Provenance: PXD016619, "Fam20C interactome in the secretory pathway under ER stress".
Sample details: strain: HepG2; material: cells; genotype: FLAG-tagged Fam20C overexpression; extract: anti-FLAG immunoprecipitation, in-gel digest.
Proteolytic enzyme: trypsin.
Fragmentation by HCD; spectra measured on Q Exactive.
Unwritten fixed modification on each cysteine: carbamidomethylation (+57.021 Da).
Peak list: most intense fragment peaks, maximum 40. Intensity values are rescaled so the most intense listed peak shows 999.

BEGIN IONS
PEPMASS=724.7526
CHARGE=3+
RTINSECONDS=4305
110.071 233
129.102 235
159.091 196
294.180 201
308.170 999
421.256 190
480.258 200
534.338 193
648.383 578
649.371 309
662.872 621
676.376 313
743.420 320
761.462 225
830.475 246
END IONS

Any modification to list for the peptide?
Nope.

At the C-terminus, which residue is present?
K, that is, lysine.

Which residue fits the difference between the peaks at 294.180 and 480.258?
The spacing of 186.078 matches tryptophan (W), whose residue mass is 186.079.

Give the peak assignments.
294.18 -> y2 +FK | 480.26 -> y3 +W | 676.38 -> y5 +PV | 662.87 -> y11^2+ | 308.17 -> b3 +VAH | 421.26 -> b4 +I | 534.34 -> b5 +L | 648.38 -> b6 +N | 761.46 -> b7 +I | 129.10 -> y1-H2O | 830.48 -> b8-H2O | 110.07 -> immonium H | 159.09 -> immonium W

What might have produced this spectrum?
{"VAHILNISPPLNLNPVWFK": "99%"}

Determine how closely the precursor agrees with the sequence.
The computed m/z is 724.7491; the error is therefore +4.8 ppm.

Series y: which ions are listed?
y2, y3, y5 and y11.